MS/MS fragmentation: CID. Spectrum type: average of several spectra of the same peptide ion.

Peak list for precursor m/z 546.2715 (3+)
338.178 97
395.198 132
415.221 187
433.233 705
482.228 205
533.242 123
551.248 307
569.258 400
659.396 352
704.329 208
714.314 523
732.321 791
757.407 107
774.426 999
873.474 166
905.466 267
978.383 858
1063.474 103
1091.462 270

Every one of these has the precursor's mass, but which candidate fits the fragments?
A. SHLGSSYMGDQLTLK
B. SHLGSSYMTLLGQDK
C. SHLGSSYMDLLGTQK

Answer: C

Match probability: 99%
Peak annotations: 433.233 y4; 659.396 y6; 774.426 y7; 905.466 y8; 338.178 b3; 395.198 b4; 482.228 b5; 569.258 b6; 732.321 b7; 978.383 b9; 1091.462 b10; 415.221 y4-H2O; 757.407 y7-NH3; 551.248 b6-H2O; 714.314 b7-H2O; 704.329 a7; 1063.474 a10